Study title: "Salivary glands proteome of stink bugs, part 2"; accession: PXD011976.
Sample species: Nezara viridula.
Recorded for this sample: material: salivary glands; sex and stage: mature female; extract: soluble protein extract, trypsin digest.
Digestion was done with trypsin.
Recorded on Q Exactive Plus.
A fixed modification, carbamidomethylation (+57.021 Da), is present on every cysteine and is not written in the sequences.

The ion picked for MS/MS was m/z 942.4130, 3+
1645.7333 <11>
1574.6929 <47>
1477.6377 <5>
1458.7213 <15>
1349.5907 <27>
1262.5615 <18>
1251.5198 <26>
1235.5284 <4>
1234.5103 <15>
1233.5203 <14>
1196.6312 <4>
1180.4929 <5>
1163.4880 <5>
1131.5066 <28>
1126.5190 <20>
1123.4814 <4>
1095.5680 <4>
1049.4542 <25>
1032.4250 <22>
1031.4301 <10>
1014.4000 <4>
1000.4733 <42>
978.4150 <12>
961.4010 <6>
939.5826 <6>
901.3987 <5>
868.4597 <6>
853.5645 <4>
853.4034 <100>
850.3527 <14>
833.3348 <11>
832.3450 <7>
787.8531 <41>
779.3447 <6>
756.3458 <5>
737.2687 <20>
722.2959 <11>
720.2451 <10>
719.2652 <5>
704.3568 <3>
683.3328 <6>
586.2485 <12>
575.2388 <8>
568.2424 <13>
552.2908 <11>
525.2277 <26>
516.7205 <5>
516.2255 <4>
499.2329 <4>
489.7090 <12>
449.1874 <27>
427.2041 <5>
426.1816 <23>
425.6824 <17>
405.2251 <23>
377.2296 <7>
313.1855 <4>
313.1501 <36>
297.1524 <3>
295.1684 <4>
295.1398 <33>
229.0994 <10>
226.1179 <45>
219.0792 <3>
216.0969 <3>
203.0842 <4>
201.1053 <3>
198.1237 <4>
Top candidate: QSYENDLQAMAPQSMMFPGLHPMAM, probability 99%
Chemical formula: C121H185N31O37S5
Explained intensity: 77%
Backbone bonds with an ion: 16 of 24
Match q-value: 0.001
Species: Nezara viridula
Measured neutral mass: 2824.217 Da
Termini: one end was not made by the enzyme
Assignments:
449.1874 y4
586.2485 y5
756.3458 y7
853.4034 y8
427.2041 y8^2
1000.4733 y9
1131.5066 y10
1262.5615 y11
1349.5907 y12
1477.6377 y13
1574.6929 y14
787.8531 y14^2
1645.7333 y15
216.0969 b2
737.2687 b6
850.3527 b7
978.4150 b8
1049.4542 b9
1180.4929 b10
1251.5198 b11
203.0842 y2-H2O
779.3447 y14-NH3^2
719.2652 b6-H2O
720.2451 b6-NH3
832.3450 b7-H2O
833.3348 b7-NH3
961.4010 b8-NH3
1031.4301 b9-H2O
1032.4250 b9-NH3
1233.5203 b11-H2O
1234.5103 b11-NH3
198.1237 internal-PQ-CO
201.1053 internal-PM-CO
219.0792 internal-SM
226.1179 internal-PQ
229.0994 internal-PM
295.1398 internal-PQS-H2O
297.1524 internal-APQ
313.1501 internal-PQS
313.1855 internal-LQA
405.2251 internal-PGLH
722.2959 internal-PQSMMF